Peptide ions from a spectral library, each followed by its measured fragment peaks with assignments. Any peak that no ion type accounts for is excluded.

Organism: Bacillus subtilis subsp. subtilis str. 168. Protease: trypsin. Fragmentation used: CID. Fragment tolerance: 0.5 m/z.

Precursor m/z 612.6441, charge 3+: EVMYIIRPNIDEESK
pico 201.0 intens. 2 <a2>
pico 304.2 intens. 2 <y5++>
pico 342.2 intens. 9 <b3-H2O>
pico 505.2 intens. 22 <b4-H2O>
pico 506.2 intens. 3 <b4-H2O M+1>
pico 536.7 intens. 14 <y13+++>
pico 544.4 intens. 30 <y9++>
pico 600.9 intens. 72 <y10++>
pico 618.2 intens. 5 <b5-H2O>
pico 657.5 intens. 100 <y11++>
pico 731.3 intens. 8 <b6-H2O>
pico 732.3 intens. 2 <b6-H2O M+1>
pico 739.1 intens. 31 <y12++>
pico 804.6 intens. 28 <y13++>
pico 931.4 intens. 5 <y8>
pico 932.5 intens. 1 <y8 M+1>
Chance of being right: 0.99